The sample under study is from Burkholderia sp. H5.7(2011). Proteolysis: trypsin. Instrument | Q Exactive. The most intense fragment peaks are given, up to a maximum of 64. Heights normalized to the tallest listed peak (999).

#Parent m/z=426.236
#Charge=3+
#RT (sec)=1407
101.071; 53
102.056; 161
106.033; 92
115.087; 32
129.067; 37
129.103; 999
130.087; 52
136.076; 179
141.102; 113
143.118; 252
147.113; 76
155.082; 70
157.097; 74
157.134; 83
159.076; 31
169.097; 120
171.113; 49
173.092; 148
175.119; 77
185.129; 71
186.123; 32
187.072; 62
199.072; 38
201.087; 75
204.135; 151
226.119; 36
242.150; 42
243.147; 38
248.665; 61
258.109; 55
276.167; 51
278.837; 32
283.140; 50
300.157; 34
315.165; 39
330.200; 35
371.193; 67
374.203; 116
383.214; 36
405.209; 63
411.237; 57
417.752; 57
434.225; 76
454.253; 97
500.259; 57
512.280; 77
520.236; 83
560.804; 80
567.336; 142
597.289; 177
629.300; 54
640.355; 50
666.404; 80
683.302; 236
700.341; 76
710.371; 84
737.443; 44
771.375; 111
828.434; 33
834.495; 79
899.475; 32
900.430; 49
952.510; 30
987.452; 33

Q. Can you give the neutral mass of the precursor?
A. Evaluating 3 × (m/z − 1.00728) gives 1275.686 Da.

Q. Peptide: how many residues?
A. Residues: 12.

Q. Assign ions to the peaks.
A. 129.103 = a2; 136.076 = imm. Y; 597.289 = y5; 102.056 = imm. E; 204.135 = y2; 374.203 = y10+++; 710.371 = y6; 560.804 = y10++; 512.280 = y9++; 434.225 = y4; 147.113 = y1; 157.097 = b2; 411.237 = int(PANK); 130.087 = y1-NH3; 283.140 = int(PAN); 315.165 = y3-H2O; 186.123 = y2-H2O; 952.510 = y8

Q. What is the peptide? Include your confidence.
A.
#1 GVPANKIYTEGK (high)
Probably co-isolated: AEQDPAVLAHAR/3 at m/z 426.56, with 175.119 = y1; 201.087 = b2; 383.214 = y3; 454.253 = y4; 567.336 = y5; 666.404 = y6; 737.443 = y7; 834.495 = y8